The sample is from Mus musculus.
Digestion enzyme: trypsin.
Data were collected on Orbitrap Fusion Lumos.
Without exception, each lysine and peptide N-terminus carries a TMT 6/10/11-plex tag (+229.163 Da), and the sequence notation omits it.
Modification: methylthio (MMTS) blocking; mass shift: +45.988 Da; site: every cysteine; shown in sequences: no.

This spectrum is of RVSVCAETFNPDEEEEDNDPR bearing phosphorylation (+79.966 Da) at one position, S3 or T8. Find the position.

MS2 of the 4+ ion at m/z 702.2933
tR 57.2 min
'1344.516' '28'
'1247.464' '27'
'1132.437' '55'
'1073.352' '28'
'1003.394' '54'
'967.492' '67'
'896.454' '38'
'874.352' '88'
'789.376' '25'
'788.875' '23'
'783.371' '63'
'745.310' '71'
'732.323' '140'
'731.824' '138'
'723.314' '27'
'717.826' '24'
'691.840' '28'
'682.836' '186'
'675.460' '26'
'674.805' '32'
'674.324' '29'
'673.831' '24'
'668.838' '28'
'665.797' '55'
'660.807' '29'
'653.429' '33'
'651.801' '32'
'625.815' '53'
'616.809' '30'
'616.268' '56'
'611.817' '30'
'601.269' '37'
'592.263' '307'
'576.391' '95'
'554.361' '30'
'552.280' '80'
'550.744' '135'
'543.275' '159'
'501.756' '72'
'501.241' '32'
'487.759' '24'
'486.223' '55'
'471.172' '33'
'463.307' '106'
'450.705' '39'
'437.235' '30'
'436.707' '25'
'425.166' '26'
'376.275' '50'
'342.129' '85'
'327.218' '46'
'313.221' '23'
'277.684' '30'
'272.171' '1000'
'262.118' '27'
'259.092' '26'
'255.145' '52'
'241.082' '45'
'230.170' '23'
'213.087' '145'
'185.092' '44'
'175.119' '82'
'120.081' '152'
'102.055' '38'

The modification is assigned to S3: RVS(ph)VCAETFNPDEEEEDNDPR. b5^2 at 450.705, b6^2 at 486.223 and b7^2 at 550.744 can be matched with the modification on S3, but not with it on T8.

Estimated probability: 99%
Peaks accounted for: y2 = 272.171, b8-18^2 = 592.263, b10-98^2 = 682.836, immonium F = 120.081, int PD = 213.087, b10^2 13C = 732.323, b10^2 = 731.824, b7^2 = 550.744, y7 = 874.352, int PDE = 342.129, y1 = 175.119, b8-98^2 = 552.280, b7-98^2 = 501.756, y6 = 745.310, y5 = 616.268, b9-18^2 = 665.797, b6^2 = 486.223, y9 = 1132.437, y8 = 1003.394, b9-98^2 = 625.815, y2-17 = 255.145, b4-98^2 = 327.218, int EE-18 = 241.082, int PD-28 = 185.092, b5^2 = 450.705, immonium E = 102.055, b8^2 = 601.269, b4-98 = 653.429, int PDEE = 471.172, b9^2 = 674.805, y4 = 501.241, b3-98 = 554.361, b3-98^2 = 277.684, b6-98^2 = 437.235, y11 = 1344.516, b10-17^2 = 723.314, y10 = 1247.464, int FN = 262.118, int EE = 259.092, b12-98^2 13C = 789.376, intact tag = 230.170, b12-98^2 = 788.875